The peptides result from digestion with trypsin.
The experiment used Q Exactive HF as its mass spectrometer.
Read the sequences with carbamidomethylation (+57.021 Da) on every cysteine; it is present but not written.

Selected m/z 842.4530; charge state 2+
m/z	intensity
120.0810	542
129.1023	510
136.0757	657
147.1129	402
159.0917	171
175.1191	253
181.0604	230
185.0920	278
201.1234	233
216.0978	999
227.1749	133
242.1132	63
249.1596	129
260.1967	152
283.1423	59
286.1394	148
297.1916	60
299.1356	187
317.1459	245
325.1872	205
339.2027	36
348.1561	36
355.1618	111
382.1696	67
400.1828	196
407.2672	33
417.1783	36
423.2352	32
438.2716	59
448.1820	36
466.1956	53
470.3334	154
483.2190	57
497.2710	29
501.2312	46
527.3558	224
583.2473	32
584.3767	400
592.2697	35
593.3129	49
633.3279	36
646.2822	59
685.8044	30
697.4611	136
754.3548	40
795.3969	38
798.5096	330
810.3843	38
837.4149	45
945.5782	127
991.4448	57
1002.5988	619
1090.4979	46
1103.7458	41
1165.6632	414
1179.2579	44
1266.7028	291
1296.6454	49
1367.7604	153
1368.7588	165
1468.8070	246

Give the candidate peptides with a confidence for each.
SQTTTYGFTLGGPIIK
Match probability: 0.99
Other candidates: none found

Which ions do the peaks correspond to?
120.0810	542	Imm-F
129.1023	510	y1-H2O
136.0757	657	Imm-Y
147.1129	402	y1
159.0917	171	?
175.1191	253	?
181.0604	230	?
185.0920	278	?
201.1234	233	?
216.0978	999	b2
227.1749	133	II internal
242.1132	63	?
249.1596	129	?
260.1967	152	y2
283.1423	59	?
286.1394	148	?
297.1916	60	?
299.1356	187	b3-H2O
317.1459	245	b3
325.1872	205	LGGP internal
339.2027	36	?
348.1561	36	?
355.1618	111	?
382.1696	67	?
400.1828	196	b4-H2O
407.2672	33	?
417.1783	36	?
423.2352	32	?
438.2716	59	?
448.1820	36	?
466.1956	53	?
470.3334	154	y4
483.2190	57	?
497.2710	29	?
501.2312	46	b5-H2O
527.3558	224	y5
583.2473	32	?
584.3767	400	y6
592.2697	35	?
593.3129	49	?
633.3279	36	?
646.2822	59	?
685.8044	30	?
697.4611	136	y7
754.3548	40	?
795.3969	38	?
798.5096	330	y8
810.3843	38	?
837.4149	45	?
945.5782	127	y9
991.4448	57	?
1002.5988	619	y10
1090.4979	46	?
1103.7458	41	?
1165.6632	414	y11
1179.2579	44	?
1266.7028	291	y12
1296.6454	49	?
1367.7604	153	y13
1368.7588	165	y13 iso1
1468.8070	246	y14

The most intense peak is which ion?
The ion b2 gives the peak at m/z 216.0978; it corresponds to the first 2 residues (SQ), charge 1+.

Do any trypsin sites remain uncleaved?
No missed sites.

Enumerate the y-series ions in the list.
y1, y2, y4, y5, y6, y7, y8, y9, y10, y11, y12, y13 and y14.

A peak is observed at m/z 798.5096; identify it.
Identity of m/z 798.5096: y8 - the last 8 residues (TLGGPIIK), charge 1+.